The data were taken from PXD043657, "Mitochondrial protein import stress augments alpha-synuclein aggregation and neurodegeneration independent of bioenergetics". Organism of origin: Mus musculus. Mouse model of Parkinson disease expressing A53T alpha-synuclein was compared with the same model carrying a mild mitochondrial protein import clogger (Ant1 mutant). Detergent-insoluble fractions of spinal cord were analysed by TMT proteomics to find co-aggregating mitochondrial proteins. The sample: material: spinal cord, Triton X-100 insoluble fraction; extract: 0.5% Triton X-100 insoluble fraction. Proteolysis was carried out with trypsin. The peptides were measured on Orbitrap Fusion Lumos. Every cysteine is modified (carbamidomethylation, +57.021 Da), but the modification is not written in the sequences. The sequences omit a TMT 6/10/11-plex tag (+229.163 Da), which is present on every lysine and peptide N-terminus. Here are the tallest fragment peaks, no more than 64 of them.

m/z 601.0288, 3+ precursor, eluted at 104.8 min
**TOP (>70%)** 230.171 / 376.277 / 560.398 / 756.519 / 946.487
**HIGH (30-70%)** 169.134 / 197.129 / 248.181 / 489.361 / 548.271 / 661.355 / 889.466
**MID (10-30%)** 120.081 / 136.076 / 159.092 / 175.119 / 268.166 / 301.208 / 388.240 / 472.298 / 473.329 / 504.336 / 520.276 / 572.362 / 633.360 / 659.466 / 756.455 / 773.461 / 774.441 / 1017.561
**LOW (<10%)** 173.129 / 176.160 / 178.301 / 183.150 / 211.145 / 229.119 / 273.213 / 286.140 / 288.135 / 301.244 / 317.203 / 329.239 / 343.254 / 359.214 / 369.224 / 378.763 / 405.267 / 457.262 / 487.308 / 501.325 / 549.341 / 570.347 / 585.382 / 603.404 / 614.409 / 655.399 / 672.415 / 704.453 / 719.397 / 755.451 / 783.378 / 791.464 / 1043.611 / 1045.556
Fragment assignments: y(1) 376.277, y(2) 489.361, y(3) 560.398, y(4) 659.466, y(5) 756.519, y(5)^2 378.763, b(1) 301.208, b(2) 388.240, b(3) 548.271, b(4) 661.355, b(5) 774.441, b(6) 889.466, b(7) 946.487, b(8) 1045.556, a(1) 273.213, a(3) 520.276, a(4) 633.360, a(8) 1017.561, int VP-CO 169.134, int VP 197.129, int LD 229.119, int PVA 268.166, int LDG 286.140, whole tag 230.171
Likeliest peptide: ASCLLDGVPVALK [very strong, 99%]
Mods: only the fixed ones
Formula: C75[13C]8H143N17[15N]2O22S
Calculated mass: 1800.0585 Da
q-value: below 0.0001
Residues the ladder does not order: none